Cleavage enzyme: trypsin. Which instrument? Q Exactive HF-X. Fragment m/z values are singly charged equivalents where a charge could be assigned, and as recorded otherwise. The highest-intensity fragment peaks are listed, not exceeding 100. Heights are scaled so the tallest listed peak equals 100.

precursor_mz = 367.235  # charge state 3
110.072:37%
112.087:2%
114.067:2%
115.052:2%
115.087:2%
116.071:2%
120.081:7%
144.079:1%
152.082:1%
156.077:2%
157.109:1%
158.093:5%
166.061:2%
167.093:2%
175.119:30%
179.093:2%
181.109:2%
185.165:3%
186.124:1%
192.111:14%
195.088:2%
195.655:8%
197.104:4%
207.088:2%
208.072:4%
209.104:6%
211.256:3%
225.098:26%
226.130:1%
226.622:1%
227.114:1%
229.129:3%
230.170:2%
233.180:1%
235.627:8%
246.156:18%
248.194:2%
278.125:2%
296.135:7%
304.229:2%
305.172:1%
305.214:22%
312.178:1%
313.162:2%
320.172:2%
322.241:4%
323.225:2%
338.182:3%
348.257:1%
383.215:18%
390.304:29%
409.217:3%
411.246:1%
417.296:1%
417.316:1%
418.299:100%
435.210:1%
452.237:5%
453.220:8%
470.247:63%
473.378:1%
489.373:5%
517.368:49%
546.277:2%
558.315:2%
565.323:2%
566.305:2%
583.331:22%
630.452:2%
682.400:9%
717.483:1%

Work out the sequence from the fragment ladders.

The neutral mass is 1098.683 Da for the 3+ precursor at m/z 367.235.

y series read C-terminus first; origin at water plus a proton (19.018):
y1 175.119: +156.101 = R
y2 246.156: +71.037 = A
y3 383.215: +137.059 = H
y4 470.247: +87.032 = S
y5 583.331: +113.084 = L/I
y6 682.400: +99.069 = V
From the final y ion to the whole peptide (MH+): 417.29 = L/I with the terminal +304.21

b series, read from the N-terminus, starting from a proton (1.007):
b1 418.299: +417.292 = L/I with the terminal +304.21
b2 517.368: +99.069 = V
b3 630.452: +113.084 = L/I
b4 717.483: +87.031 = S
Delta (MH+ - H2O - last b): 364.20 = an unassigned stretch

The matched peptide is [TMTpro]-IVISHAR, calculated mass 1098.683 Da. Caveat: nothing in these steps tells L from I.

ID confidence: near certain, 99%
Fragment annotation: 110.07 imm. H; 112.09 imm. R-NH3; 157.11 y(1)-H2O; 158.09 y(1)-NH3; 175.12 y(1); 181.11 internal HA-CO; 192.11 y(3) 2+; 197.10 internal SH-CO; 207.09 internal SH-H2O; 209.10 internal HA; 225.10 internal SH; 226.62 y(4)-H2O 2+; 227.11 y(4)-NH3 2+; 229.13 y(2)-NH3; 235.63 y(4) 2+; 246.16 y(2); 278.13 internal SHA-H2O; 296.14 internal SHA; 305.21 cleaved tag; 320.17 internal ISH-H2O; 338.18 internal ISH; 383.22 y(3); 390.30 a(1); 409.22 internal ISHA; 418.30 b(1); 452.24 y(4)-H2O; 453.22 y(4)-NH3; 470.25 y(4); 489.37 a(2); 517.37 b(2); 565.32 y(5)-H2O; 566.31 y(5)-NH3; 583.33 y(5); 630.45 b(3); 682.40 y(6); 717.48 b(4)